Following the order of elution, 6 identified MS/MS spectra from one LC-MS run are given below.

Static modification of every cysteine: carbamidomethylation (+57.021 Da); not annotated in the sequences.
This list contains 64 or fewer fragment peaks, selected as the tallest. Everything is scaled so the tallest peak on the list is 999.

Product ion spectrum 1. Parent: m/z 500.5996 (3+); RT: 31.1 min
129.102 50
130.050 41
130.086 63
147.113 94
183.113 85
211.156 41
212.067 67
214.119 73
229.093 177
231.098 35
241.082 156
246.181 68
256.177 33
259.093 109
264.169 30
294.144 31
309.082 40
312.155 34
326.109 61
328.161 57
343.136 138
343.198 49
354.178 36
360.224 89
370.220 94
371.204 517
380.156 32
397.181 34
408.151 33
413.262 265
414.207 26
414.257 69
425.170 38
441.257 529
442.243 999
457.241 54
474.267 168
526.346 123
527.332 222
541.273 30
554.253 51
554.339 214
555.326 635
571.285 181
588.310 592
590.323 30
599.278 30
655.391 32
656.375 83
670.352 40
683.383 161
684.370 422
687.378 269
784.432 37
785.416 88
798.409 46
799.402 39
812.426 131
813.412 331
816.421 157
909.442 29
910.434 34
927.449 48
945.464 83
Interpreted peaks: {"y1": 147.113, "y2": 246.181, "y3": 360.224, "y4": 474.267, "y5": 588.310, "y6": 687.378, "y7": 816.421, "y8": 945.464, "b2": 256.177, "b3": 371.204, "b4": 442.243, "b5": 555.326, "b6": 684.370, "b7": 813.412, "y1-18": 129.102, "y1-17": 130.086, "y3-17": 343.198, "y4-17": 457.241, "y5-17": 571.285, "y6-17": 670.352, "y7-18": 798.409, "y7-17": 799.402, "y8-18": 927.449, "b3-17": 354.178, "a5": 527.332, "a6": 656.375, "a7": 785.416, "internal VN": 214.119, "internal NN": 229.093, "internal EE-28": 231.098, "internal EE-18": 241.082, "internal EE": 259.093, "internal VNN": 328.161, "internal NNN": 343.136}
Interpretation: RVN(deam)AIEEVNNNVK (very strong, 99%)
Modified residues: deamidation on N3; Elemental formula: C62H106N20O23; Monoisotopic mass: 1498.7740 Da; Precursor error: +2.0 ppm

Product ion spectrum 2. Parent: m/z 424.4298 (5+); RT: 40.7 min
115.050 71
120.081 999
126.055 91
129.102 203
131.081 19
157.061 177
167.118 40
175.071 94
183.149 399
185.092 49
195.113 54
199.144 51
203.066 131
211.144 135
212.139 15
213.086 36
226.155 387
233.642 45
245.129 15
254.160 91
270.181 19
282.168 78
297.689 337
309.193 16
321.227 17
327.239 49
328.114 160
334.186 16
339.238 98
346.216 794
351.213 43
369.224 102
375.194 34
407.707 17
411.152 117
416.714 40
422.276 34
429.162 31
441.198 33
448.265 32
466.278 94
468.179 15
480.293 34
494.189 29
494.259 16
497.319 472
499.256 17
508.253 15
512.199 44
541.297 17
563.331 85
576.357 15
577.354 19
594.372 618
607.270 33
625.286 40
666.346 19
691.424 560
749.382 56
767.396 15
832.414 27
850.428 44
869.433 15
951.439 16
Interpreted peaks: {"y4": 497.319, "y5": 594.372, "y5^2+": 297.689, "y6": 691.424, "y6^2+": 346.216, "b2": 203.066, "b5": 541.297, "y1-18": 129.102, "y2-18": 226.155, "y4-17": 480.293, "b9-18": 951.439, "a2": 175.071, "internal PP-28": 167.118, "internal LP-28": 183.149, "internal DP-28": 185.092, "internal PP": 195.113, "internal LP": 211.144, "internal DP": 213.086, "internal FP": 245.129, "internal PR": 254.160, "internal PDD": 328.114, "internal PKL": 339.238, "internal PPR": 351.213, "internal PDDT": 429.162, "internal LPDD": 441.198, "internal PPPR": 448.265, "internal PKLPDD": 666.346, "Imm-F": 120.081}
Interpretation: SDPKLPDDTTFPLPPPRPK (strong, 90%)
Modified residues: none; Elemental formula: C97H152N24O29; Monoisotopic mass: 2117.1157 Da; Precursor error: -1.5 ppm

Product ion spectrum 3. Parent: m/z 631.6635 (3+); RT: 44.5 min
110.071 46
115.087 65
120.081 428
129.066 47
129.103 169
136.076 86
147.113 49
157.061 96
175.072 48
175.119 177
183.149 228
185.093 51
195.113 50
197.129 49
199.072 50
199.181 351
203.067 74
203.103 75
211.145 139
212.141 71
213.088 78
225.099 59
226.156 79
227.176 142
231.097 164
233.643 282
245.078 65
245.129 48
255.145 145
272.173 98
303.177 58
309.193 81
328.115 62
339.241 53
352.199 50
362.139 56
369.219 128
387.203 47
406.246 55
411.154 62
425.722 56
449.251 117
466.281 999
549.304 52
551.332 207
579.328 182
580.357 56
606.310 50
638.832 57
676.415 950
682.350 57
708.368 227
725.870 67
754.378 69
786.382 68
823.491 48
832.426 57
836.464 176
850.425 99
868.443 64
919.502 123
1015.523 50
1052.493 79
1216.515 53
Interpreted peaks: {"y1": 175.119, "y2": 272.173, "y4": 466.281, "y4^2+": 233.643, "y6": 676.415, "y7": 823.491, "b2": 203.067, "y2-17": 255.145, "y3-17": 352.199, "y4-17": 449.251, "b10-18": 1052.493, "b14-17^2+": 754.378, "a2": 175.072, "internal LP-28": 183.149, "internal DP-28": 185.093, "internal PP": 195.113, "internal TT": 203.103, "internal LP": 211.145, "internal DP": 213.088, "internal PK": 226.156, "internal FP": 245.129, "internal PDD": 328.115, "internal PKL": 339.241, "Imm-F": 120.081}
Interpretation: SDPKLPDDTTFPLPPPR (strong, 90%)
Modified residues: none; Elemental formula: C86H133N21O27; Monoisotopic mass: 1891.9680 Da; Precursor error: +0.4 ppm

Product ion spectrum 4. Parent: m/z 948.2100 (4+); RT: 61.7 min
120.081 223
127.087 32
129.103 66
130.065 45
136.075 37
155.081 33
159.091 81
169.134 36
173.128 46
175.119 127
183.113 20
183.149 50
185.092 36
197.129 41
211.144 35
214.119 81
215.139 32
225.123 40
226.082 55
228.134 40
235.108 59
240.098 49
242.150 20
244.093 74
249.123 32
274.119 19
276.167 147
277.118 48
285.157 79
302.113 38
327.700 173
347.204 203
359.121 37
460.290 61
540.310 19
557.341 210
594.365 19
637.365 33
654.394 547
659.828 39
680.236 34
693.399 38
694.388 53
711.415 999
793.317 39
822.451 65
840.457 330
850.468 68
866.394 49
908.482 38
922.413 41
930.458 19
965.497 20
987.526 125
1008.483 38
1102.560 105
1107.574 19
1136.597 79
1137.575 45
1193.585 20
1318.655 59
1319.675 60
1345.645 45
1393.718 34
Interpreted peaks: {"y1": 175.119, "y2": 276.167, "y3": 347.204, "y4": 460.290, "y5": 557.341, "y6": 654.394, "y6^2+": 327.700, "y7": 711.415, "y8": 840.457, "y9": 987.526, "y10": 1102.560, "y12": 1345.645, "y5-17": 540.310, "y6-17": 637.365, "y7-18": 693.399, "y7-17": 694.388, "y8-18": 822.451, "internal GP-28": 127.087, "internal GP": 155.081, "internal PL-28": 183.149, "internal PL": 211.144, "internal NE-18": 226.082, "internal LN": 228.134, "internal QL": 242.150, "internal NE": 244.093, "internal FE-28": 249.123, "internal DW-28": 274.119, "internal FE": 277.118, "internal ING": 285.157, "internal DW": 302.113, "internal NED": 359.121, "Imm-F": 120.081, "Imm-W": 159.091}
Interpretation: (carb)-ATNPLNKELDWASINGFCEQLNEDFEGPPLATR (strong, 85%) or something unlisted (very weak, 15%)
Modified residues: carbamylation on the N-terminus; Elemental formula: C165H249N45O56S; Monoisotopic mass: 3788.7741 Da; Precursor error: +9.7 ppm

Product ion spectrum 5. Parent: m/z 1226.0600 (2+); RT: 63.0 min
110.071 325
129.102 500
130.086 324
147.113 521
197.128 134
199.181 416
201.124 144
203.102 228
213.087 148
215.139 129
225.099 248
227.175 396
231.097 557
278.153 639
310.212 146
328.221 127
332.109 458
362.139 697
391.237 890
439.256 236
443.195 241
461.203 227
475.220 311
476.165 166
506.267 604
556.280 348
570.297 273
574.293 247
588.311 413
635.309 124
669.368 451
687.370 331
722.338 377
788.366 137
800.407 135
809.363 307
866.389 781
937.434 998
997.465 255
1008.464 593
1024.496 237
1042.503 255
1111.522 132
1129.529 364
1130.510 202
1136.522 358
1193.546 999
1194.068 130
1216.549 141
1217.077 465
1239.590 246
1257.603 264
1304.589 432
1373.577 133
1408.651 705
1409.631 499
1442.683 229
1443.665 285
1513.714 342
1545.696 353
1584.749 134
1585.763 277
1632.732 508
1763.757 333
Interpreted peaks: {"y1": 147.113, "y2": 278.153, "y3": 391.237, "y4": 506.267, "y5": 635.309, "y6": 722.338, "y7": 809.363, "y8": 866.389, "y9": 937.434, "y10": 1008.464, "y12": 1136.522, "y13": 1193.546, "y15": 1408.651, "y16": 1545.696, "y17": 1632.732, "y18": 1763.757, "b2": 227.175, "b3": 328.221, "b5": 588.311, "b6": 687.370, "b9": 1042.503, "b10": 1129.529, "b11": 1257.603, "b14": 1442.683, "b15": 1513.714, "b16": 1584.749, "y1-18": 129.102, "y1-17": 130.086, "y14-17": 1304.589, "b3-18": 310.212, "b4-18": 439.256, "b5-18": 570.297, "b6-18": 669.368, "b7-18": 800.407, "b9-18": 1024.496, "b10-18": 1111.522, "b11-18": 1239.590, "a2": 199.181, "prec-18^2+": 1216.549, "prec-17^2+": 1217.077, "internal LT-18": 197.128, "internal TE-28": 203.102, "internal TE-18": 213.087, "internal LT": 215.139, "internal SH": 225.099, "internal TE": 231.097, "internal SED": 332.109, "internal TEM": 362.139, "internal TEMV": 461.203, "internal LTEM": 475.220, "Imm-H": 110.071, "b16 iso1": 1585.763}
Interpretation: LLTEMVMSHSQGGAAAGSSEDLMK via the M+1 peak (strong, 90%)
Modified residues: none; Elemental formula: C100H168N28O37S3; Monoisotopic mass: 2449.1287 Da

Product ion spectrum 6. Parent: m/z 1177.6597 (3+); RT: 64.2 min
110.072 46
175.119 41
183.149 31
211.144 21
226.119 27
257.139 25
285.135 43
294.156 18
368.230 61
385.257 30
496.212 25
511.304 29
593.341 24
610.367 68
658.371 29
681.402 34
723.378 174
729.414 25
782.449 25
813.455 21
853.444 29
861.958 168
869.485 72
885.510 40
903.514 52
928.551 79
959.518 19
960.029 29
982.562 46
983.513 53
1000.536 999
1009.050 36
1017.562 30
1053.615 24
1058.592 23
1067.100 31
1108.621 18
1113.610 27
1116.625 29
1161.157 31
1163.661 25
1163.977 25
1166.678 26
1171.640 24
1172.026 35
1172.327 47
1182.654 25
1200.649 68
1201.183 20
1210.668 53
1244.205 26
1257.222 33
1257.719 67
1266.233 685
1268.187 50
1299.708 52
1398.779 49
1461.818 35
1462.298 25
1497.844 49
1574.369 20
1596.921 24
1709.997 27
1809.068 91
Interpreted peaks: {"y1": 175.119, "y3": 385.257, "y5": 610.367, "y6": 681.402, "y7": 782.449, "y8": 869.485, "y9": 982.562, "y10": 1113.610, "y11": 1200.649, "y12": 1299.708, "y13": 1398.779, "y14": 1497.844, "y15": 1596.921, "y16": 1709.997, "y17": 1809.068, "y22^2+": 1161.157, "y24^2+": 1266.233, "b4": 511.304, "b5": 658.371, "b6": 729.414, "b7": 885.510, "b8": 1000.536, "b10": 1210.668, "b15^2+": 861.958, "b18^2+": 1017.562, "b19^2+": 1067.100, "b20^2+": 1116.625, "y3-17": 368.230, "y5-17": 593.341, "y24-18^2+": 1257.222, "y24-17^2+": 1257.719, "b8-17": 983.513, "b15-17^2+": 853.444, "b17-17^2+": 959.518, "b18-17^2+": 1009.050, "b19-17^2+": 1058.592, "b22-17^2+": 1201.183, "internal PL-28": 183.149, "internal PL": 211.144, "internal PQ": 226.119, "internal FH-28": 257.139, "internal FH": 285.135, "Imm-H": 110.072}
Interpretation: ILFHFARDPLPGRSDVLVVVVSMLSTAPQPIR (very strong, 99%)
Modified residues: none; Elemental formula: C162H264N44O42S; Monoisotopic mass: 3529.9595 Da; Precursor error: -0.6 ppm

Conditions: The sample under study is from Homo sapiens. Cleavage enzyme: trypsin. Precursor fragmentation: HCD.